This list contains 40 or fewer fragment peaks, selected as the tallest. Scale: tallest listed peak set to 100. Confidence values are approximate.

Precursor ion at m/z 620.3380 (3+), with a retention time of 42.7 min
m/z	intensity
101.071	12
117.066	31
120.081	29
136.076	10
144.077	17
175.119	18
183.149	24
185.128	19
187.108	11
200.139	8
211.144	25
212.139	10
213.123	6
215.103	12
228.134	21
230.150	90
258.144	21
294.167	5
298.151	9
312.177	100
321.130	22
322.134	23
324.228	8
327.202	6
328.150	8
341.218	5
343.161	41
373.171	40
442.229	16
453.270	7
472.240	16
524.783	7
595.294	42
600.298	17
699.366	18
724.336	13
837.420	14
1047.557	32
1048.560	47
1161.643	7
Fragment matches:
y1 +R 175.119
y2 +H 312.177
y5 +PAD 595.294
y5^2 298.151
y6 +E 724.336
y7 +L 837.420
y9 +PL 1047.557
b2 +(cam)-SI 258.144
b3 +D 373.171
b4 +V 472.240
b5 +Q 600.298
b6 +V 699.366
y2-H2O 294.167
a1 117.066
a2 230.150
int. LP-CO 183.149
int. DV-CO 187.108
int. VQ-CO 200.139
int. LP 211.144
int. DV 215.103
int. VQ 228.134
int. LPL 324.228
int. VQV 327.202
int. QVL 341.218
int. DVQ 343.161
int. DVQV 442.229
int. PLLE 453.270
Imm-Q 101.071
Putative peptide: (cam)-SIDVQVLPLLEPADHR (moderate)

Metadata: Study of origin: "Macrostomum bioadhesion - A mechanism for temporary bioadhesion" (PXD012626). Sample organism: Macrostomum lignano. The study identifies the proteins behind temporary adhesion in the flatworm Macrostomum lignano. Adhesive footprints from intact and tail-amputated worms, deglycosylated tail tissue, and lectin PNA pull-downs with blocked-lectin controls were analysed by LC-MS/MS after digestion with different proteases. Cleaved with trypsin. These are HCD spectra acquired on Q Exactive.